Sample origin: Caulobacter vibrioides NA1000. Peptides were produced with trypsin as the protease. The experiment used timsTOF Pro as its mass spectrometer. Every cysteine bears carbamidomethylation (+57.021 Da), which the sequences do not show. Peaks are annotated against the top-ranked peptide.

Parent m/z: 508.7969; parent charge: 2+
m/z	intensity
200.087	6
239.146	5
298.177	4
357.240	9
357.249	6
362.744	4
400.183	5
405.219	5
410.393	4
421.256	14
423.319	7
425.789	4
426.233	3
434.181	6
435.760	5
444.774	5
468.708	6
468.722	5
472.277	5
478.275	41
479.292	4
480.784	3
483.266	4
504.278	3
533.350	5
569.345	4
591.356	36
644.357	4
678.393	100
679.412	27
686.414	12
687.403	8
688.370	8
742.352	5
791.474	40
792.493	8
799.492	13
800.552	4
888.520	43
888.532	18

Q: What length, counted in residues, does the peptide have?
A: Peptide length = 10 residues.

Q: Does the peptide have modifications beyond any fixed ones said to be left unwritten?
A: No, none.

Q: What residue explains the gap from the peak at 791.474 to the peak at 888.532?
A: Subtraction gives 97.058, which matches the residue mass of proline (P) (97.053).

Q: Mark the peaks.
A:
- y3, 421.256
- y4, 478.275
- y5, 591.356
- y6, 678.393
- y7, 791.474
- y8, 888.532
- y8²⁺, 444.774
- b5, 426.233
- y8-H2O²⁺, 435.760
- internal-PLS, 298.177

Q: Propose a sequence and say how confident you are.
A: GAPLSLGFVR
Posterior probability: 99%

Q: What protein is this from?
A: Vanillate demethylase oxygenase subunit A vanA (vanA, A0A0H3CAL1), residues 61 to 70.

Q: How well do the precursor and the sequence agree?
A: Error -2.2 ppm vs. calculated m/z 508.7980.

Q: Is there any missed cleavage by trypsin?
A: No.

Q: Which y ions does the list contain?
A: y3, y4, y5, y6, y7 and y8.